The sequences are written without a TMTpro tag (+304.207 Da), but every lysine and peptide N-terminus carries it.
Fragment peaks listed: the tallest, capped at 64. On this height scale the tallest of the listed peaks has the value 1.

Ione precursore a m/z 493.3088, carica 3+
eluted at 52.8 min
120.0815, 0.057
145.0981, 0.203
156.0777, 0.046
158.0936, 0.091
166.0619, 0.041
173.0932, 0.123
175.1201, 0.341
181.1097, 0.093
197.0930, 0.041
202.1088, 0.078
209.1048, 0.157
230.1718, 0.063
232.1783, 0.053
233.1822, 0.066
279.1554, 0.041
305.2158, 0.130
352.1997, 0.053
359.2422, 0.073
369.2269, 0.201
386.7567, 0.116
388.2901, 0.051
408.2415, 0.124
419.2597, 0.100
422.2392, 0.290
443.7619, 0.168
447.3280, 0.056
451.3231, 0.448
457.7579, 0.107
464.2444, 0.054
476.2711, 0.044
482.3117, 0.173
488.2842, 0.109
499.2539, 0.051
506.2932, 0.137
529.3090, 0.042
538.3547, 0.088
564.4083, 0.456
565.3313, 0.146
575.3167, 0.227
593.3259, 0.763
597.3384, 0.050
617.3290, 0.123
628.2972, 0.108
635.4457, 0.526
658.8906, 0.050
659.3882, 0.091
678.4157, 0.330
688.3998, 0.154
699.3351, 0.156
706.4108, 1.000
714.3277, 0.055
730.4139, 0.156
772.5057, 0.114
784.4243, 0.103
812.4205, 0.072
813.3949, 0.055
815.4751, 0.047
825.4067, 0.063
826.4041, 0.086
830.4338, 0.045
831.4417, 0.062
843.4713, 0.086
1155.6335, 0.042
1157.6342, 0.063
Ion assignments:
706.4108: b4
593.3259: b3
635.4457: y3
564.4083: y2
451.3231: y1
678.4157: a4
422.2392: b5^2+
575.3167: b3-H2O
209.1048: int. HA
688.3998: b4-H2O
565.3313: a3
506.2932: b2
305.2158: intact tag
386.7567: y4^2+
772.5057: y4
488.2842: b2-H2O
457.7579: b6^2+
419.2597: b1
181.1097: int. HA-CO
843.4713: b5
815.4751: a5
Sequences that fit:
* NSSLHALK (confidence 0.99)
Modifications: only the fixed ones
Cleavages seen: 7 of 7
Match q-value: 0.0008
Protein match: Sorbin and SH3 domain-containing protein 2 (Sorbs2, Q3UTJ2)
Organism: Mus musculus
Observed mass: 1476.905 Da
Order not shown by the fragments: none

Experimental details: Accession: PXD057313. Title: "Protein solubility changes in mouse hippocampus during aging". Taxon: Mus musculus. Sample details: run type: fraction series; material: hippocampus; fraction: 9. For digestion, trypsin was used. Instrument: Orbitrap Exploris 480, HCD.